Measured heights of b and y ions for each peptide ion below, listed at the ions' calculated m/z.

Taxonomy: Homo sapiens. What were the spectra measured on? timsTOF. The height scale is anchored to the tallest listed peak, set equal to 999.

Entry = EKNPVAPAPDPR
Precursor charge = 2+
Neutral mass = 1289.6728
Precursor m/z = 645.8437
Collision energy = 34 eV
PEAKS
(258.145 471) "b(2)", (272.172 999) "y(2)", (372.188 329) "b(3)", (469.241 333) "b(4)", (484.251 221) "y(4)", (555.289 242) "y(5)", (568.309 221) "b(5)", (639.346 290) "b(6)"
(652.341 342) "y(6)", (723.378 238) "y(7)", (807.436 290) "b(8)", (822.447 255) "y(8)", (919.500 221) "y(9)", (1019.516 303) "b(10)", (1033.542 290) "y(10)"
END

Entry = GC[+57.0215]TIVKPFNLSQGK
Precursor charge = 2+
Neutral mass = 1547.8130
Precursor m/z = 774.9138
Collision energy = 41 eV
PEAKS
(319.107 697) "b(3)", (332.193 728) "y(3)", (419.225 603) "y(4)", (432.191 697) "b(4)", (531.260 541) "b(5)", (532.309 552) "y(5)", (646.352 552) "y(6)", (793.420 552) "y(7)"
(890.473 999) "y(8)", (1017.519 531) "b(9)", (1018.568 822) "y(9)", (1117.636 437) "y(10)", (1217.635 448) "b(11)"
END

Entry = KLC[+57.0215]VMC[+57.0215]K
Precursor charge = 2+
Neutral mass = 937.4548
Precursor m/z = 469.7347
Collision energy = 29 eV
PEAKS
(307.143 432) "y(2)", (438.184 703) "y(3)", (501.285 641) "b(4)", (537.252 851) "y(4)", (632.326 999) "b(5)", (697.283 641) "y(5)", (810.367 876) "y(6)"
END

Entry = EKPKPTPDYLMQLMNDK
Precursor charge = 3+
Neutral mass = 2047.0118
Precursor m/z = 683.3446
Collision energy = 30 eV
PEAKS
(355.198 126) "b(3)", (389.727 234) "b(7)(2+)", (440.207 742) "y(7)(2+)", (483.293 297) "b(4)", (496.749 303) "y(8)(2+)", (507.223 645) "y(4)", (528.772 674) "b(9)(2+)", (585.314 999) "b(10)(2+)"
(620.307 205) "y(5)", (684.320 491) "y(11)(2+)", (714.863 599) "b(12)(2+)", (748.366 657) "y(6)", (783.371 188) "y(13)(2+)", (836.925 354) "b(14)(2+)", (879.406 297) "y(7)", (893.473 188) "b(8)"
(895.944 537) "y(15)(2+)", (992.490 211) "y(8)", (1056.536 171) "b(9)", (1155.554 57) "y(9)"
END

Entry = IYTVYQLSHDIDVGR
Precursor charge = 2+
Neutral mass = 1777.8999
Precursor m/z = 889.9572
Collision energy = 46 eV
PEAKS
(277.155 877) "b(2)", (331.209 330) "y(3)", (378.202 575) "b(3)", (559.320 415) "y(5)", (811.406 659) "y(7)", (898.438 999) "y(8)", (1011.522 236) "y(9)", (1139.580 141) "y(10)"
(1302.644 434) "y(11)"
END

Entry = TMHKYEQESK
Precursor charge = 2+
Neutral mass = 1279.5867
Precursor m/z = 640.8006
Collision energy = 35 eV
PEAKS
(363.187 552) "y(3)", (370.154 843) "b(3)", (661.313 468) "b(5)", (783.352 853) "y(6)", (911.447 531) "y(7)", (918.414 801) "b(7)", (1047.456 260) "b(8)", (1048.506 999) "y(8)"
(1134.488 375) "b(9)"
END